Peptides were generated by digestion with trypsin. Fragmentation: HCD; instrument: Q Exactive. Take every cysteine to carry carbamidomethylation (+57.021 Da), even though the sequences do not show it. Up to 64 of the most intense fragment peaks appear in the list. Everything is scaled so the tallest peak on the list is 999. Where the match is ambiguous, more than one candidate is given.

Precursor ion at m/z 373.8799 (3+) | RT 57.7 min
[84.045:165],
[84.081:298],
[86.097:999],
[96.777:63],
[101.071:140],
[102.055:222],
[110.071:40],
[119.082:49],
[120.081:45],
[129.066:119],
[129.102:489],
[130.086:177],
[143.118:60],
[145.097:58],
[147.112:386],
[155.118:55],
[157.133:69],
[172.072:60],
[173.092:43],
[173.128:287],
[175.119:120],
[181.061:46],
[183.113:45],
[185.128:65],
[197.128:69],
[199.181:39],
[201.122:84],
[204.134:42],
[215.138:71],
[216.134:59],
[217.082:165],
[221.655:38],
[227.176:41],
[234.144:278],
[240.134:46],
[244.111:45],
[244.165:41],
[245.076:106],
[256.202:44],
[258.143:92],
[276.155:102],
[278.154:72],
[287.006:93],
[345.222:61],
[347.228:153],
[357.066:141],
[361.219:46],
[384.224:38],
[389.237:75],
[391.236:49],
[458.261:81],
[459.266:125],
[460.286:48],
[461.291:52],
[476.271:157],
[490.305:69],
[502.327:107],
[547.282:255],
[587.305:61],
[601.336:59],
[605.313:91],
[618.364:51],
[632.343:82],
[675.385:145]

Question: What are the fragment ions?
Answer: imm. E-H2O 84.045 | imm. K-NH3 84.081 | imm. L/I 86.097 | imm. E 102.055 | y1-H2O 129.102 | y1-NH3 130.086 | y1 147.112 | y2-H2O 216.134 | y2 234.144 | y3 347.228 | y4-H2O 458.261 | y4 476.271 | y5-H2O 587.305 | y5 605.313

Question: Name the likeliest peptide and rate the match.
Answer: LKTATEELSK - secure
Probably mixed in: AGQVLMK/2 at m/z 373.72, with b2 129.066 | y2 278.154 | y3 391.236 | y4 490.305 | y5 618.364 | y6 675.385